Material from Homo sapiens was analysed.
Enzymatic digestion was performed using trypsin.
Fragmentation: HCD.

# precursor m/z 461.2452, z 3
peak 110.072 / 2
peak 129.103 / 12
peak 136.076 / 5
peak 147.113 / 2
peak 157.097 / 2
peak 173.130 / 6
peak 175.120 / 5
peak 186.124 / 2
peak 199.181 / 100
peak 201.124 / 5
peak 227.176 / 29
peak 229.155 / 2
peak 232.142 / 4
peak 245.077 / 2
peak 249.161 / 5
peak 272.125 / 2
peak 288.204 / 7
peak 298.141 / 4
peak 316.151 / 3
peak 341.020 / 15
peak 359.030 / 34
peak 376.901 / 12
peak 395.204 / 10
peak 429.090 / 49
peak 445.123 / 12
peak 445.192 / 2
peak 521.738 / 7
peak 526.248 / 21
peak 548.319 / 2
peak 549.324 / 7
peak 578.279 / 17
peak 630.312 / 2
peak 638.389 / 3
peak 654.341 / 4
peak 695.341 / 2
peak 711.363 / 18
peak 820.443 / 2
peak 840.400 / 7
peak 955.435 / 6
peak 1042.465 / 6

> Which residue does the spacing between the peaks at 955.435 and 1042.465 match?
Peak-to-peak difference 87.030; matches serine (S), residue mass 87.032.

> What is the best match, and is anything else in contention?
IILSDEGKMYGR
How sure: firm, 99%

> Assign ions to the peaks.
imm Y	136.076
internal LS-CO	173.130
y1	175.120
internal GK	186.124
a2	199.181
internal LS	201.124
b2	227.176
y2	232.142
internal DE	245.077
internal LSD-H2O	298.141
internal LSD	316.151
y3	395.204
internal LSDE	445.192
y9++	521.738
y4	526.248
y10++	578.279
y5	654.341
y6	711.363
y7	840.400
y8	955.435
y9	1042.465

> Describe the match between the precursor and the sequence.
Theoretical m/z 461.2430; mass error +4.8 ppm.

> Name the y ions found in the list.
y1, y2, y3, y4, y5, y6, y7, y8, y9 and y10.

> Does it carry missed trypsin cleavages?
1 missed, following K8.

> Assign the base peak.
What appears at m/z 199.181 is a2, namely the first 2 residues (II), charge 1+, minus CO.